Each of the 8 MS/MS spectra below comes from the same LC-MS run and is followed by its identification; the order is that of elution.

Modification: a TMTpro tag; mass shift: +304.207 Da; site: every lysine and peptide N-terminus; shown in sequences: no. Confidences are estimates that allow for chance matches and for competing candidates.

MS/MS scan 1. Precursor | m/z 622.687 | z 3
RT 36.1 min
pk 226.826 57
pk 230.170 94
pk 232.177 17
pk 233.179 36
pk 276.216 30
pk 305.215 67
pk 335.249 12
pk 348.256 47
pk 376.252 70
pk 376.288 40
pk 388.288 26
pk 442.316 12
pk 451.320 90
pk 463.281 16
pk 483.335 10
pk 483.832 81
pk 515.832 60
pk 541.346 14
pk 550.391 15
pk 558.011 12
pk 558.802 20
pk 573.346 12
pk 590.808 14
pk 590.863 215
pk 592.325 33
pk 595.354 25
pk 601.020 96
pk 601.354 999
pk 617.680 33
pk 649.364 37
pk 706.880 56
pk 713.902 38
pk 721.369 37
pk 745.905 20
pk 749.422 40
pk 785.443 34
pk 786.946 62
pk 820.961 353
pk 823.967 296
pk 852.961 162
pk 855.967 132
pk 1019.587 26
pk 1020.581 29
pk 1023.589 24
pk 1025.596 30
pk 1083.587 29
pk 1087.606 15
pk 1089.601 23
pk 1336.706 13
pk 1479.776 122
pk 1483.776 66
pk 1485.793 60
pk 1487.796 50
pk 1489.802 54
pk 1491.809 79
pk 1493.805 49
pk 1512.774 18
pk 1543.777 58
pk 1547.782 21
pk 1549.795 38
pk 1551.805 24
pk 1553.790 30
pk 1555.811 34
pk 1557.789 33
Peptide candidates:
- ASEEDM[Oxidation]KK, probability 0.90
Peak labels: 451.320 = y1, 442.316 = y2^2, 515.832 = y3^2, 573.346 = y4^2, 745.905 = y7^2, 376.252 = b1, 463.281 = b2, 592.325 = b3, 721.369 = b4, 483.832 = y3-CH4SO^2, 541.346 = y4-CH4SO^2, 713.902 = y7-CH4SO^2, 348.256 = a1, 601.354 = precursor-CH4SO^3, 305.215 = intact tag

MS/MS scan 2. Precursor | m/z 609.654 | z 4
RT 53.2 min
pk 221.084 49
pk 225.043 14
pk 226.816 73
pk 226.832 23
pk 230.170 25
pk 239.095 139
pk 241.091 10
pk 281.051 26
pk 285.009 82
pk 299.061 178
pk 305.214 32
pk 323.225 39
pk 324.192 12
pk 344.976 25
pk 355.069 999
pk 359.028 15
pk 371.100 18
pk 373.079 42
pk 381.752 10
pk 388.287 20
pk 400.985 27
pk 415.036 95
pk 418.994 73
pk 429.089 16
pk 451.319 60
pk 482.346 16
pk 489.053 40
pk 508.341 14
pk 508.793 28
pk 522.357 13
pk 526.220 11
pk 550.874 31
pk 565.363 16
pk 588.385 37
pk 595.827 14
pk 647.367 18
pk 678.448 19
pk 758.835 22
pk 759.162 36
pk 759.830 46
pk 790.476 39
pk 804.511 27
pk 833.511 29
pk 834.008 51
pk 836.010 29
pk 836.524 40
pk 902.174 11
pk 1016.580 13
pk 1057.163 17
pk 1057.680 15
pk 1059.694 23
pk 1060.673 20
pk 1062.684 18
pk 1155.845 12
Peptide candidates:
- KLIHIKPQGGK, probability 0.90
Peak labels: 451.319 = y1, 508.341 = y2, 565.363 = y3, 790.476 = y5, 482.346 = b3^2, 550.874 = b4^2, 305.214 = intact tag

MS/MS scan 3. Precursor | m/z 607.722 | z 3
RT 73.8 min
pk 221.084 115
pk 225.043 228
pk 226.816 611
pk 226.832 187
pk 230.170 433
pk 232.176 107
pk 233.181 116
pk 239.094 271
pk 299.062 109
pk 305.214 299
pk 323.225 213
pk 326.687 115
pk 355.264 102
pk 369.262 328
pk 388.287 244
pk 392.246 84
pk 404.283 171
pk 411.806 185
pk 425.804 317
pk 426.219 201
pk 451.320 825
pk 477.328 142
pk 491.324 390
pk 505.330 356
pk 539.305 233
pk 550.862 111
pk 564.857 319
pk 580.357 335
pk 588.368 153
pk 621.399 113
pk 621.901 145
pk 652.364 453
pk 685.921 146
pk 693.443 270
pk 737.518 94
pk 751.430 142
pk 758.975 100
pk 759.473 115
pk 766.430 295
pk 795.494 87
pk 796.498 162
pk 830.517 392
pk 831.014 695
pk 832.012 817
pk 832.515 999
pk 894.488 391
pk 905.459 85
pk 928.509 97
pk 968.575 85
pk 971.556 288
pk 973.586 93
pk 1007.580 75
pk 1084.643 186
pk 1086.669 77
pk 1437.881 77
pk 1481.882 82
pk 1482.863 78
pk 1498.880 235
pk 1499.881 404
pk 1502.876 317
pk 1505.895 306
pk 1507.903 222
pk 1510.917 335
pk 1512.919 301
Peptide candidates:
- KIMFLEK, probability 0.99
Peak labels: 451.320 = y1, 580.357 = y2, 693.443 = y3, 971.556 = y5, 1084.643 = y6, 737.518 = b1, 369.262 = b1^2, 425.804 = b2^2, 491.324 = b3^2, 564.857 = b4^2, 621.399 = b5^2, 685.921 = b6^2, 305.214 = intact tag, 621.901 = b5^2 iso1

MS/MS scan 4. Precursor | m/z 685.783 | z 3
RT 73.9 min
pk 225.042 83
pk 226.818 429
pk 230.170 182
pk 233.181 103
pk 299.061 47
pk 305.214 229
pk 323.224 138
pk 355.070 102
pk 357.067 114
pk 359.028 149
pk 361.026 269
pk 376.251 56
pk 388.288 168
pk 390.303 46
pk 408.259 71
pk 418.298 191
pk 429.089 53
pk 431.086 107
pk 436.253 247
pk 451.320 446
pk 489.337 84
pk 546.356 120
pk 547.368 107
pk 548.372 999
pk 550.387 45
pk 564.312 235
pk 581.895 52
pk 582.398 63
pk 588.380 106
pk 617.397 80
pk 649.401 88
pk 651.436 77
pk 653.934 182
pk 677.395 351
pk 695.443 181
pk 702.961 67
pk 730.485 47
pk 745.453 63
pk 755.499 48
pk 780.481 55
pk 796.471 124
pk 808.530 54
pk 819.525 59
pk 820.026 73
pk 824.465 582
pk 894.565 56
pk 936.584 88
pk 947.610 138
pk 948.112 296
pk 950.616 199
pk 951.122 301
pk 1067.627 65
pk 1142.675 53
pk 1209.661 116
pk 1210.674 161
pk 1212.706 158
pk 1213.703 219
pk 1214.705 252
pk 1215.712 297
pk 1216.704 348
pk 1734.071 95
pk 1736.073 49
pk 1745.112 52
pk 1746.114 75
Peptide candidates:
- LQALKLETVK, probability 0.90
Peak labels: 451.320 = y1, 550.387 = y2, 651.436 = y3, 780.481 = y4, 755.499 = y8^2, 819.525 = y9^2, 418.298 = b1, 546.356 = b2, 617.397 = b3, 730.485 = b4, 581.895 = b5^2, 702.961 = b7^2, 390.303 = a1, 305.214 = intact tag, 582.398 = b5^2 iso1, 820.026 = y9^2 iso1

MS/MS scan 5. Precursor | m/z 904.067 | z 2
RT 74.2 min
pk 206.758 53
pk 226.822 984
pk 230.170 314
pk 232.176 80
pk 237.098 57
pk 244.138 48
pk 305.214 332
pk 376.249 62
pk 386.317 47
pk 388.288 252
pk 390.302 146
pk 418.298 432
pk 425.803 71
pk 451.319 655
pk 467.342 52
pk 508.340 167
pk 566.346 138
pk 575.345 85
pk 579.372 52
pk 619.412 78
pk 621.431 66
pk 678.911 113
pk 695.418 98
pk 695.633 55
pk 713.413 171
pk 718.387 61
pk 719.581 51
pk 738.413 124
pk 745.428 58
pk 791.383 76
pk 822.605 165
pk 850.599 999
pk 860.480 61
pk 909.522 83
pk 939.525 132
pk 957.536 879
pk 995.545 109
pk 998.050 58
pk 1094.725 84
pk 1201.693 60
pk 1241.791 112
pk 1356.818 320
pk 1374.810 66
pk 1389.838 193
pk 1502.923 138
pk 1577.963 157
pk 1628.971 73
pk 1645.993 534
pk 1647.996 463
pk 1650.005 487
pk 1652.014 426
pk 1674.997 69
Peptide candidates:
- LKPFFDK, probability 0.99
Peak labels: 451.319 = y1, 566.346 = y2, 713.413 = y3, 860.480 = y4, 957.536 = y5, 1389.838 = y6, 695.418 = y6^2, 418.298 = b1, 850.599 = b2, 1094.725 = b4, 1241.791 = b5, 1356.818 = b6, 678.911 = b6^2, 939.525 = y5-H2O, 390.302 = a1, 822.605 = a2, 305.214 = intact tag

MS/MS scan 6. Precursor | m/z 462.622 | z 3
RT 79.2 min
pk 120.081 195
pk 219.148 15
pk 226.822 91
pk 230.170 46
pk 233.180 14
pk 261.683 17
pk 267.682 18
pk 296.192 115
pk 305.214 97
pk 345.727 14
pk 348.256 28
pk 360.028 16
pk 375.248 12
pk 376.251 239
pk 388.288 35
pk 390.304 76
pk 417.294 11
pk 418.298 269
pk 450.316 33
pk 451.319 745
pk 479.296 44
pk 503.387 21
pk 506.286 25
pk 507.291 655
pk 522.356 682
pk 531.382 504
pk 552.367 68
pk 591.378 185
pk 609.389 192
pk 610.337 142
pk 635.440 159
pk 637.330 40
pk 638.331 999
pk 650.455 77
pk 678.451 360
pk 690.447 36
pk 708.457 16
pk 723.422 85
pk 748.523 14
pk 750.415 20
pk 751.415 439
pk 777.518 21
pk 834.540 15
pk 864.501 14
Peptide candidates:
- AMMLLAK, probability 0.99
Peak labels: 451.319 = y1, 522.356 = y2, 261.683 = y2^2, 635.440 = y3, 748.523 = y4, 376.251 = b1, 507.291 = b2, 638.331 = b3, 751.415 = b4, 864.501 = b5, 348.256 = a1, 479.296 = a2, 610.337 = a3, 723.422 = a4, 305.214 = intact tag

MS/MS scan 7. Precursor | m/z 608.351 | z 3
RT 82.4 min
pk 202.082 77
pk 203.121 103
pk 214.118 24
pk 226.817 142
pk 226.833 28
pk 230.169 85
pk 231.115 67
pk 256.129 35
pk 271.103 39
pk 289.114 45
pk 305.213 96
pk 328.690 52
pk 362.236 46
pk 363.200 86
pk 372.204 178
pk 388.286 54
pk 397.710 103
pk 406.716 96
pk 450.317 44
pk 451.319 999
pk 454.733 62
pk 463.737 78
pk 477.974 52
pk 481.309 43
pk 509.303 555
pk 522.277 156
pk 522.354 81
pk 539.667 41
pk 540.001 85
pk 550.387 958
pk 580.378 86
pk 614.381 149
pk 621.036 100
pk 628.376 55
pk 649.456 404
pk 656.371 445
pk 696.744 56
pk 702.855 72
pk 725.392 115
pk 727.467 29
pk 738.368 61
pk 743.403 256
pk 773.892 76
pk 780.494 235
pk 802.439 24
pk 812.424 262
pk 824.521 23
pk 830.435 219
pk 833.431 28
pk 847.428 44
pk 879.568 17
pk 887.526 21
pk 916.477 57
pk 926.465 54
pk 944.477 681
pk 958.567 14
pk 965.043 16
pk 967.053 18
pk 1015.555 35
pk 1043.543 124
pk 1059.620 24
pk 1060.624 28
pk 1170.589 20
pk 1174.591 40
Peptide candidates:
- GFFSSNVMVVK, probability 0.99
Peak labels: 451.319 = y1, 550.387 = y2, 649.456 = y3, 780.494 = y4, 879.568 = y5, 362.236 = b1, 509.303 = b2, 656.371 = b3, 743.403 = b4, 830.435 = b5, 944.477 = b6, 1043.543 = b7, 1174.591 = b8, 725.392 = b4-H2O, 812.424 = b5-H2O, 926.465 = b6-H2O, 481.309 = a2, 628.376 = a3, 802.439 = a5, 916.477 = a6, 1015.555 = a7, 202.082 = internal SN, 203.121 = internal VM-CO, 214.118 = internal NV, 231.115 = internal VM, 271.103 = internal SSN-H2O, 289.114 = internal SSN, 305.213 = intact tag

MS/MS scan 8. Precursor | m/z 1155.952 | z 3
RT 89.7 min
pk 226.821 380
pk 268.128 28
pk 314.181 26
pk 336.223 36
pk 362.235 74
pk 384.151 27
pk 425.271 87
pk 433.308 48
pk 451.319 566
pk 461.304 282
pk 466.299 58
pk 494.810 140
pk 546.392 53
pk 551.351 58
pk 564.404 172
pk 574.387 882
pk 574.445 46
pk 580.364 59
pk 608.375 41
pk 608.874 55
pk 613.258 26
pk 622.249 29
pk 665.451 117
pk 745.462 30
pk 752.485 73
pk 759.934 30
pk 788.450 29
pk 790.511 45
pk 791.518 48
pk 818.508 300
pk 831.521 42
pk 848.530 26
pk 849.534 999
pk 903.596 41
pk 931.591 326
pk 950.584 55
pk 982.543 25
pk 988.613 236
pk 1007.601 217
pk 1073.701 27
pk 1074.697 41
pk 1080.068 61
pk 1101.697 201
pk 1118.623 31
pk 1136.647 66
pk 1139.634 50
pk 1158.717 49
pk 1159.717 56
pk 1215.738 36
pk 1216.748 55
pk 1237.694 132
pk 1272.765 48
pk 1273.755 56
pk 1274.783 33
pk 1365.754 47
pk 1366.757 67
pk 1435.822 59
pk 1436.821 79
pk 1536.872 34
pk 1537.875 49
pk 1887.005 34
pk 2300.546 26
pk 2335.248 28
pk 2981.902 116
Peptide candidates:
- GVLPFLGLGGGYTGYETNGATEGTPSTIK, probability 0.99
Peak labels: 451.319 = y1, 564.404 = y2, 665.451 = y3, 752.485 = y4, 849.534 = y5, 425.271 = y5^2, 950.584 = y6, 1007.601 = y7, 1136.647 = y8, 1237.694 = y9, 1365.754 = y11, 362.235 = b1, 461.304 = b2, 574.387 = b3, 818.508 = b5, 931.591 = b6, 988.613 = b7, 1101.697 = b8, 1158.717 = b9, 1215.738 = b10, 1272.765 = b11, 1435.822 = b12, 1536.872 = b13, 831.521 = y5-H2O, 433.308 = a2, 546.392 = a3, 790.511 = a5, 903.596 = a6, 1073.701 = a8, 1159.717 = b9 iso1, 1366.757 = y11 iso1, 1436.821 = b12 iso1, 1537.875 = b13 iso1

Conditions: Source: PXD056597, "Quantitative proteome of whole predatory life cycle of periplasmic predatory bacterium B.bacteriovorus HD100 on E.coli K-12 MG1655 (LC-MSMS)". Sample origin: Bdellovibrio bacteriovorus HD100. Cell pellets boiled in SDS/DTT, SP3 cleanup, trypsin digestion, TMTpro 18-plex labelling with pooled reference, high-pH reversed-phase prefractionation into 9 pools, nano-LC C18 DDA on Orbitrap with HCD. Sample details: strain: HD100 and K-12 MG1655; material: cell pellet; genotype: wild type; medium: Ca/HEPES buffer. Enzyme used for proteolysis: trypsin. Instrument used: Orbitrap Fusion Lumos.